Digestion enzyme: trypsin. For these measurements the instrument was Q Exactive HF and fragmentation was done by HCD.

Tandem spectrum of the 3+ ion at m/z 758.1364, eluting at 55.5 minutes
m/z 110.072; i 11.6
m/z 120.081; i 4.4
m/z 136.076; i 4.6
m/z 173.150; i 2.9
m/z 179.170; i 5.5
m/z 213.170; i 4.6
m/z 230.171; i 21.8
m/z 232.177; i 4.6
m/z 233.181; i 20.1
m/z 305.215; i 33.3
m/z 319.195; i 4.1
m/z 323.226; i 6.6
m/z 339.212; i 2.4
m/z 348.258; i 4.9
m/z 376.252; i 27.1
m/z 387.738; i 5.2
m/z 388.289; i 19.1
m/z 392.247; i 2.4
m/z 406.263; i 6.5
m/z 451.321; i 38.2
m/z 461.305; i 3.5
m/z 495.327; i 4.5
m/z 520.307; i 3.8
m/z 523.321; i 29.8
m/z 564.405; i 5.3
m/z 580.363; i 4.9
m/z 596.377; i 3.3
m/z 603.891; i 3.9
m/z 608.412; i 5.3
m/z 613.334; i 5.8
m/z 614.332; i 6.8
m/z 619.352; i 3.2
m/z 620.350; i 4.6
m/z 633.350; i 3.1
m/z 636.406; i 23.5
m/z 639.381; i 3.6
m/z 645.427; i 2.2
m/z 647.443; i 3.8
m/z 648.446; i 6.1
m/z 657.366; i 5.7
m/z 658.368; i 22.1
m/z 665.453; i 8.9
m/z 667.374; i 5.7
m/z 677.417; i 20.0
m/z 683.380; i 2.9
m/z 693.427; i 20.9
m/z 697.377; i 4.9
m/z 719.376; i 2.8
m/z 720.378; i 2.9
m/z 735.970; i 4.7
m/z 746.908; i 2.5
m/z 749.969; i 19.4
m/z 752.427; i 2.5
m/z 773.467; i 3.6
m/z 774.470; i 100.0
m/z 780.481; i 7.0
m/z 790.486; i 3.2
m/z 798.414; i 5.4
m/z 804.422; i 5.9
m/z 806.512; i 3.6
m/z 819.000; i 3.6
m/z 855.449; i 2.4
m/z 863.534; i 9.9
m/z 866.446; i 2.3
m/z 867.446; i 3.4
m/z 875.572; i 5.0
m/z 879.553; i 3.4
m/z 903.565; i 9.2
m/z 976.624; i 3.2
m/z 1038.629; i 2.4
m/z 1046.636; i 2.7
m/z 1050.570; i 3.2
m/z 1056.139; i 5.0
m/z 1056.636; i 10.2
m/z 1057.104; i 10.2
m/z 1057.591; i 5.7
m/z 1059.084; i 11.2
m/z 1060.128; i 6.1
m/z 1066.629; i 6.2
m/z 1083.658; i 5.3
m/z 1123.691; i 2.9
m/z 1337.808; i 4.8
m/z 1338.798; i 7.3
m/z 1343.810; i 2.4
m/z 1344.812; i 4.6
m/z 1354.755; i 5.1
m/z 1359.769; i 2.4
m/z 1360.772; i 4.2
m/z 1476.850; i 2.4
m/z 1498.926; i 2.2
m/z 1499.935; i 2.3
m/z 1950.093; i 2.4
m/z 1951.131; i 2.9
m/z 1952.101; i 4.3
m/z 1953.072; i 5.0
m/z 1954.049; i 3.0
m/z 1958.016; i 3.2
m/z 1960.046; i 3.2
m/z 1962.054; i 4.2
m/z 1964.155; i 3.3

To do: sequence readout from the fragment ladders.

With m/z 758.1364 and charge 3+, the precursor has a neutral mass of 2271.387 Da.

Here is the y series, read from the C-terminus and starting from water plus a proton (19.018):
y1 451.321: +432.303 = K(+304.21)
y2 580.363: +129.042 = E
y3 677.417: +97.054 = P
y4 774.470: +97.053 = P
From the final y ion to the full peptide (MH+): 1497.92 = a gap (residues unknown)

Reading the b ions from the N-terminus, with a proton (1.007) as the start:
b1 376.252: +375.245 = A with the terminal +304.21
b2 523.321: +147.069 = F
b3 636.406: +113.085 = L/I
b4 693.427: +57.021 = G
b5 790.486: +97.059 = P
b6 903.565: +113.079 = L/I
b7 1066.629: +163.064 = Y
b8 1498.926: +432.297 = K(+304.21)

Record: peptide (tmtpro)-AFIGPIYK(tmtpro)PPEK(tmtpro), matched; mass 2271.381 Da, calculated. Telling L from I takes more than these masses.

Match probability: 0.99
Interpreted peaks: 774.470 -> y4, 451.321 -> y1, 305.215 -> tag ion, 523.321 -> b2, 376.252 -> b1, 636.406 -> b3, 693.427 -> b4, 677.417 -> y3, 749.969 -> b8++, 903.565 -> b6, 1066.629 -> b7, 608.412 -> a3, 387.738 -> y4++, 875.572 -> a6, 348.258 -> a1, 580.363 -> y2, 136.076 -> immonium Y, 495.327 -> a2, 120.081 -> immonium F, 603.891 -> y5++, 806.512 -> internal PIYK(tmtpro), 819.000 -> y9++, 596.377 -> internal YK(tmtpro), 790.486 -> b5, 1038.629 -> a7, 339.212 -> y3++, 1499.935 -> b8 iso1, 1498.926 -> b8